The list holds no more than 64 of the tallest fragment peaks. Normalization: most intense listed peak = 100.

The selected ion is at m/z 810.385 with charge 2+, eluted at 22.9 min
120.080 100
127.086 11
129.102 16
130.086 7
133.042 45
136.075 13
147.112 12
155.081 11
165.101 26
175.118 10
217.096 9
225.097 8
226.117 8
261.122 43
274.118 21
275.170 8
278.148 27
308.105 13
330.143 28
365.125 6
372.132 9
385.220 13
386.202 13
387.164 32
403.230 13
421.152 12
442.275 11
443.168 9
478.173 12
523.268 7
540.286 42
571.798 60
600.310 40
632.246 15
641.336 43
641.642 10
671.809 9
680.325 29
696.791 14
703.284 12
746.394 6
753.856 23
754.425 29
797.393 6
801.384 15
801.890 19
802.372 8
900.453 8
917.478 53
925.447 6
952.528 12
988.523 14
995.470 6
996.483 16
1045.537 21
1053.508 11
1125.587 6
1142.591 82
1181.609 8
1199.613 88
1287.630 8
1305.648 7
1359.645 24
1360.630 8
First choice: [Acetyl]-AFC[Carbamidomethyl]GPGAYLTHQQK
Confidence: 0.99
Mods: acetylation on the N-terminus and carbamidomethylation on C3
Theoretical neutral mass: 1618.7562 Da
Bond coverage: 13 of 13
Observed mass: 1618.755 Da
Stretches of unproven order: none
What each peak is: 147.112 y1+, 275.170 y2+, 403.230 y3+, 540.286 y4+, 641.336 y5+, 754.425 y6+, 917.478 y7+, 988.523 y8+, 1045.537 y9+, 523.268 y9++, 1142.591 y10+, 571.798 y10++, 1199.613 y11+, 600.310 y11++, 1359.645 y12+, 680.325 y12++, 753.856 y13++, 261.122 b2+, 421.152 b3+, 478.173 b4+, 632.246 b6+, 703.284 b7+, 129.102 y1-H2O+, 130.086 y1-NH3+, 385.220 y3-H2O+, 386.202 y3-NH3+, 900.453 y7-NH3+, 1181.609 y11-H2O+, 671.809 y12-NH3++, 801.384 precursor-H2O++, 127.086 internal GP-CO, 155.081 internal GP, 226.117 internal PGA, 308.105 internal FC[Carbamidomethyl], 365.125 internal FC[Carbamidomethyl]G, 372.132 internal C[Carbamidomethyl]GPG, 120.080 imm(F), 133.042 imm(C(cam)), 136.075 imm(Y), 801.890 precursor-H2O++ isotope

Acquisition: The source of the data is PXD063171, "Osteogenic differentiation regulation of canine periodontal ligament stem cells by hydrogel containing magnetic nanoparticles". This one is from Canis lupus lupus. Conditions of this sample: material: periodontal ligament stem cells. Digestion protease: trypsin. Measured on Q Exactive.